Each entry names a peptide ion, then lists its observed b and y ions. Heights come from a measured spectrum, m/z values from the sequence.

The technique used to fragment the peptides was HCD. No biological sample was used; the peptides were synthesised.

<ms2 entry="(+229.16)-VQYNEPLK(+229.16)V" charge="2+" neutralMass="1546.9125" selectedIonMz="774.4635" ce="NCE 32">
<peaks>
<Peak peak_mz="1219.688" y="35" label="y8"/>
<Peak peak_mz="1091.630" y="29" label="y7"/>
<Peak peak_mz="1073.583" y="12" label="b7"/>
<Peak peak_mz="960.499" y="10" label="b6"/>
<Peak peak_mz="928.567" y="21" label="y6"/>
<Peak peak_mz="863.446" y="68" label="b5"/>
<Peak peak_mz="814.524" y="17" label="y5"/>
<Peak peak_mz="734.403" y="18" label="b4"/>
<Peak peak_mz="715.924" y="83" label="b8 2+"/>
<Peak peak_mz="685.481" y="100" label="y4"/>
<Peak peak_mz="620.361" y="19" label="b3"/>
<Peak peak_mz="588.428" y="10" label="y3"/>
<Peak peak_mz="475.344" y="19" label="y2"/>
<Peak peak_mz="457.297" y="38" label="b2"/>
<Peak peak_mz="329.239" y="52" label="b1"/>
</peaks>
</ms2>

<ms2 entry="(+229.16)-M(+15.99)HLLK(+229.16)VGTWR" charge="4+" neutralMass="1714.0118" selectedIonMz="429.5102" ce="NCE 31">
<peaks>
<Peak peak_mz="669.914" y="1" label="y9 2+"/>
<Peak peak_mz="627.349" y="3" label="b3"/>
<Peak peak_mz="618.336" y="17" label="y5"/>
<Peak peak_mz="601.385" y="23" label="y8 2+"/>
<Peak peak_mz="549.349" y="1" label="b5 2+"/>
<Peak peak_mz="544.843" y="100" label="y7 2+"/>
<Peak peak_mz="519.267" y="24" label="y4"/>
<Peak peak_mz="514.265" y="42" label="b2"/>
<Peak peak_mz="488.301" y="76" label="y6 2+"/>
<Peak peak_mz="462.246" y="4" label="y3"/>
<Peak peak_mz="452.281" y="1" label="b8 3+"/>
<Peak peak_mz="446.945" y="2" label="y9 3+"/>
<Peak peak_mz="399.591" y="1" label="b6 3+"/>
<Peak peak_mz="377.206" y="7" label="b1"/>
<Peak peak_mz="370.720" y="2" label="b4 2+"/>
<Peak peak_mz="366.568" y="8" label="b5 3+"/>
<Peak peak_mz="361.198" y="2" label="y2"/>
<Peak peak_mz="314.178" y="11" label="b3 2+"/>
<Peak peak_mz="257.636" y="18" label="b2 2+"/>
<Peak peak_mz="175.119" y="9" label="y1"/>
</peaks>
</ms2>

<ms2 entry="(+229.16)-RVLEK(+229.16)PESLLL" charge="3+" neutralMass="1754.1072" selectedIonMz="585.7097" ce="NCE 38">
<peaks>
<Peak peak_mz="812.514" y="15" label="b10 2+"/>
<Peak peak_mz="755.971" y="88" label="b9 2+"/>
<Peak peak_mz="727.466" y="7" label="b4"/>
<Peak peak_mz="699.429" y="100" label="b8 2+"/>
<Peak peak_mz="685.429" y="24" label="y10 2+"/>
<Peak peak_mz="671.397" y="4" label="y6"/>
<Peak peak_mz="655.913" y="33" label="b7 2+"/>
<Peak peak_mz="591.392" y="1" label="b6 2+"/>
<Peak peak_mz="542.866" y="25" label="b5 2+"/>
<Peak peak_mz="386.271" y="5" label="b1"/>
<Peak peak_mz="364.237" y="6" label="b4 2+"/>
<Peak peak_mz="245.186" y="31" label="y2"/>
<Peak peak_mz="193.639" y="4" label="b1 2+"/>
<Peak peak_mz="132.102" y="24" label="y1"/>
</peaks>
</ms2>

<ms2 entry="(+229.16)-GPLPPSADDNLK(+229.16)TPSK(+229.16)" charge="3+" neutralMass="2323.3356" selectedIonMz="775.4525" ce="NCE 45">
<peaks>
<Peak peak_mz="1306.684" y="3" label="b11"/>
<Peak peak_mz="1245.793" y="2" label="y7"/>
<Peak peak_mz="1193.600" y="7" label="b10"/>
<Peak peak_mz="1131.750" y="2" label="y6"/>
<Peak peak_mz="1079.557" y="9" label="b9"/>
<Peak peak_mz="1018.666" y="7" label="y5"/>
<Peak peak_mz="964.530" y="5" label="b8"/>
<Peak peak_mz="914.514" y="7" label="y13 2+"/>
<Peak peak_mz="865.988" y="5" label="y12 2+"/>
<Peak peak_mz="849.503" y="3" label="b7"/>
<Peak peak_mz="832.475" y="2" label="b12 2+"/>
<Peak peak_mz="817.462" y="3" label="y11 2+"/>
<Peak peak_mz="778.466" y="6" label="b6"/>
<Peak peak_mz="680.914" y="5" label="y8 2+"/>
<Peak peak_mz="661.408" y="34" label="y4"/>
<Peak peak_mz="623.400" y="8" label="y7 2+"/>
<Peak peak_mz="594.381" y="4" label="b4"/>
<Peak peak_mz="566.379" y="5" label="y6 2+"/>
<Peak peak_mz="560.361" y="85" label="y3"/>
<Peak peak_mz="509.837" y="4" label="y5 2+"/>
<Peak peak_mz="497.328" y="100" label="b3"/>
<Peak peak_mz="463.308" y="13" label="y2"/>
<Peak peak_mz="384.244" y="42" label="b2"/>
<Peak peak_mz="376.276" y="36" label="y1"/>
<Peak peak_mz="287.192" y="99" label="b1"/>
</peaks>
</ms2>

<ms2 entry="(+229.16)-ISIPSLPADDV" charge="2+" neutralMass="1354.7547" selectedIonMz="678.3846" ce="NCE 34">
<peaks>
<Peak peak_mz="1238.683" y="1" label="b10"/>
<Peak peak_mz="1123.656" y="2" label="b9"/>
<Peak peak_mz="1008.629" y="4" label="b8"/>
<Peak peak_mz="840.539" y="77" label="b6"/>
<Peak peak_mz="813.399" y="3" label="y8"/>
<Peak peak_mz="727.455" y="56" label="b5"/>
<Peak peak_mz="640.423" y="3" label="b4"/>
<Peak peak_mz="629.314" y="4" label="y6"/>
<Peak peak_mz="543.370" y="85" label="b3"/>
<Peak peak_mz="516.230" y="100" label="y5"/>
<Peak peak_mz="430.286" y="31" label="b2"/>
<Peak peak_mz="419.177" y="5" label="y4"/>
<Peak peak_mz="348.140" y="6" label="y3"/>
<Peak peak_mz="343.254" y="14" label="b1"/>
<Peak peak_mz="233.113" y="11" label="y2"/>
<Peak peak_mz="118.086" y="4" label="y1"/>
</peaks>
</ms2>

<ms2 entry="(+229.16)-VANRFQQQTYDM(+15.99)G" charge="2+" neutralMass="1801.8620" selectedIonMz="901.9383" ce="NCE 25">
<peaks>
<Peak peak_mz="1580.802" y="2" label="b11"/>
<Peak peak_mz="1474.638" y="3" label="y12"/>
<Peak peak_mz="1465.775" y="2" label="b10"/>
<Peak peak_mz="1302.712" y="3" label="b9"/>
<Peak peak_mz="1201.664" y="4" label="b8"/>
<Peak peak_mz="1073.605" y="3" label="b7"/>
<Peak peak_mz="986.388" y="1" label="y8"/>
<Peak peak_mz="945.547" y="6" label="b6"/>
<Peak peak_mz="864.422" y="17" label="b12 2+"/>
<Peak peak_mz="858.330" y="2" label="y7"/>
<Peak peak_mz="817.488" y="2" label="b5"/>
<Peak peak_mz="790.905" y="100" label="b11 2+"/>
<Peak peak_mz="733.391" y="13" label="b10 2+"/>
<Peak peak_mz="730.271" y="1" label="y6"/>
<Peak peak_mz="670.420" y="3" label="b4"/>
<Peak peak_mz="651.859" y="10" label="b9 2+"/>
<Peak peak_mz="602.213" y="4" label="y5"/>
<Peak peak_mz="601.336" y="4" label="b8 2+"/>
<Peak peak_mz="537.306" y="1" label="b7 2+"/>
<Peak peak_mz="514.319" y="1" label="b3"/>
<Peak peak_mz="501.165" y="3" label="y4"/>
<Peak peak_mz="400.276" y="3" label="b2"/>
<Peak peak_mz="338.102" y="8" label="y3"/>
<Peak peak_mz="329.239" y="9" label="b1"/>
<Peak peak_mz="223.075" y="5" label="y2"/>
</peaks>
</ms2>

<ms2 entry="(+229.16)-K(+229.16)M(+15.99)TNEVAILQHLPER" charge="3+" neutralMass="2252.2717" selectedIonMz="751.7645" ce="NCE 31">
<peaks>
<Peak peak_mz="1175.690" y="40" label="y10"/>
<Peak peak_mz="1076.621" y="80" label="y9"/>
<Peak peak_mz="1005.584" y="60" label="y8"/>
<Peak peak_mz="927.040" y="40" label="b12 2+"/>
<Peak peak_mz="892.500" y="80" label="y7"/>
<Peak peak_mz="870.498" y="40" label="b11 2+"/>
<Peak peak_mz="801.968" y="60" label="b10 2+"/>
<Peak peak_mz="779.416" y="80" label="y6"/>
<Peak peak_mz="737.939" y="40" label="b9 2+"/>
<Peak peak_mz="681.397" y="80" label="b8 2+"/>
<Peak peak_mz="651.357" y="60" label="y5"/>
<Peak peak_mz="624.855" y="100" label="b7 2+"/>
<Peak peak_mz="589.336" y="80" label="b6 2+"/>
<Peak peak_mz="539.802" y="80" label="b5 2+"/>
<Peak peak_mz="514.298" y="40" label="y4"/>
<Peak peak_mz="401.214" y="80" label="y3"/>
<Peak peak_mz="175.119" y="60" label="y1"/>
</peaks>
</ms2>

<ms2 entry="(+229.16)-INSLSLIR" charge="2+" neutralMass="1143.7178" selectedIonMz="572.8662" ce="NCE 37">
<peaks>
<Peak peak_mz="970.613" y="26" label="b7"/>
<Peak peak_mz="857.529" y="59" label="b6"/>
<Peak peak_mz="802.478" y="56" label="y7"/>
<Peak peak_mz="744.445" y="97" label="b5"/>
<Peak peak_mz="688.435" y="9" label="y6"/>
<Peak peak_mz="657.413" y="32" label="b4"/>
<Peak peak_mz="601.403" y="6" label="y5"/>
<Peak peak_mz="544.329" y="32" label="b3"/>
<Peak peak_mz="488.319" y="6" label="y4"/>
<Peak peak_mz="457.297" y="12" label="b2"/>
<Peak peak_mz="401.287" y="3" label="y3"/>
<Peak peak_mz="343.254" y="26" label="b1"/>
<Peak peak_mz="288.203" y="6" label="y2"/>
<Peak peak_mz="175.119" y="100" label="y1"/>
</peaks>
</ms2>

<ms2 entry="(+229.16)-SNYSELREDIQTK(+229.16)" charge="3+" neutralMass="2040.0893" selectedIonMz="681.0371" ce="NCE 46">
<peaks>
<Peak peak_mz="1323.638" y="7" label="b9"/>
<Peak peak_mz="962.536" y="12" label="y6"/>
<Peak peak_mz="923.467" y="21" label="b6"/>
<Peak peak_mz="833.493" y="11" label="y5"/>
<Peak peak_mz="810.383" y="100" label="b5"/>
<Peak peak_mz="805.933" y="2" label="y11 2+"/>
<Peak peak_mz="782.894" y="5" label="b11 2+"/>
<Peak peak_mz="724.401" y="2" label="y10 2+"/>
<Peak peak_mz="718.865" y="2" label="b10 2+"/>
<Peak peak_mz="718.466" y="25" label="y4"/>
<Peak peak_mz="681.341" y="55" label="b4"/>
<Peak peak_mz="662.323" y="35" label="b9 2+"/>
<Peak peak_mz="616.364" y="15" label="y8 2+"/>
<Peak peak_mz="605.382" y="35" label="y3"/>
<Peak peak_mz="604.809" y="5" label="b8 2+"/>
<Peak peak_mz="594.308" y="54" label="b3"/>
<Peak peak_mz="540.288" y="9" label="b7 2+"/>
<Peak peak_mz="477.323" y="58" label="y2"/>
<Peak peak_mz="431.245" y="58" label="b2"/>
<Peak peak_mz="376.276" y="54" label="y1"/>
<Peak peak_mz="317.202" y="27" label="b1"/>
</peaks>
</ms2>

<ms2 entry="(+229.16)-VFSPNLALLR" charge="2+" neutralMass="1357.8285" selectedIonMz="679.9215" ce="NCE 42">
<peaks>
<Peak peak_mz="1071.640" y="5" label="b8"/>
<Peak peak_mz="1030.604" y="35" label="y9"/>
<Peak peak_mz="958.556" y="23" label="b7"/>
<Peak peak_mz="887.519" y="18" label="b6"/>
<Peak peak_mz="883.536" y="16" label="y8"/>
<Peak peak_mz="796.504" y="22" label="y7"/>
<Peak peak_mz="774.435" y="71" label="b5"/>
<Peak peak_mz="699.451" y="3" label="y6"/>
<Peak peak_mz="585.408" y="7" label="y5"/>
<Peak peak_mz="563.339" y="54" label="b3"/>
<Peak peak_mz="476.307" y="32" label="b2"/>
<Peak peak_mz="472.324" y="10" label="y4"/>
<Peak peak_mz="401.287" y="9" label="y3"/>
<Peak peak_mz="329.239" y="75" label="b1"/>
<Peak peak_mz="288.203" y="13" label="y2"/>
<Peak peak_mz="175.119" y="100" label="y1"/>
</peaks>
</ms2>

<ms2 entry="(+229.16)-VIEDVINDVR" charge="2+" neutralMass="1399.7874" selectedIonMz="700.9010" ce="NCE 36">
<peaks>
<Peak peak_mz="1127.615" y="29" label="b8"/>
<Peak peak_mz="1072.563" y="12" label="y9"/>
<Peak peak_mz="1012.588" y="3" label="b7"/>
<Peak peak_mz="959.479" y="5" label="y8"/>
<Peak peak_mz="898.545" y="8" label="b6"/>
<Peak peak_mz="830.437" y="4" label="y7"/>
<Peak peak_mz="785.461" y="21" label="b5"/>
<Peak peak_mz="715.410" y="17" label="y6"/>
<Peak peak_mz="686.392" y="36" label="b4"/>
<Peak peak_mz="616.341" y="1" label="y5"/>
<Peak peak_mz="571.365" y="7" label="b3"/>
<Peak peak_mz="503.257" y="1" label="y4"/>
<Peak peak_mz="442.323" y="9" label="b2"/>
<Peak peak_mz="389.214" y="2" label="y3"/>
<Peak peak_mz="329.239" y="20" label="b1"/>
<Peak peak_mz="274.187" y="100" label="y2"/>
<Peak peak_mz="175.119" y="14" label="y1"/>
</peaks>
</ms2>

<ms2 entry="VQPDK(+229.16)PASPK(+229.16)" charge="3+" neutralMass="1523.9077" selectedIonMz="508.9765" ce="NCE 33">
<peaks>
<Peak peak_mz="797.472" y="1" label="b5"/>
<Peak peak_mz="728.450" y="10" label="y5"/>
<Peak peak_mz="649.398" y="100" label="y8 2+"/>
<Peak peak_mz="631.398" y="3" label="y4"/>
<Peak peak_mz="600.871" y="2" label="y7 2+"/>
<Peak peak_mz="560.361" y="6" label="y3"/>
<Peak peak_mz="543.358" y="17" label="y6 2+"/>
<Peak peak_mz="473.328" y="14" label="y2"/>
<Peak peak_mz="376.276" y="3" label="y1"/>
<Peak peak_mz="364.729" y="5" label="y5 2+"/>
<Peak peak_mz="237.168" y="2" label="y2 2+"/>
<Peak peak_mz="228.134" y="14" label="b2"/>
</peaks>
</ms2>

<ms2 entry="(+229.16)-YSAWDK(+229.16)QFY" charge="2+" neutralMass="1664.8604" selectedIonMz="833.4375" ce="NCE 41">
<peaks>
<Peak peak_mz="1273.641" y="10" label="y8"/>
<Peak peak_mz="1186.609" y="4" label="y7"/>
<Peak peak_mz="1115.572" y="8" label="y6"/>
<Peak peak_mz="929.493" y="14" label="y5"/>
<Peak peak_mz="852.409" y="100" label="b5"/>
<Peak peak_mz="814.466" y="46" label="y4"/>
<Peak peak_mz="742.901" y="2" label="b8 2+"/>
<Peak peak_mz="737.382" y="22" label="b4"/>
<Peak peak_mz="669.366" y="11" label="b7 2+"/>
<Peak peak_mz="551.303" y="72" label="b3"/>
<Peak peak_mz="480.266" y="86" label="b2"/>
<Peak peak_mz="393.234" y="74" label="b1"/>
<Peak peak_mz="329.150" y="2" label="y2"/>
<Peak peak_mz="182.081" y="5" label="y1"/>
</peaks>
</ms2>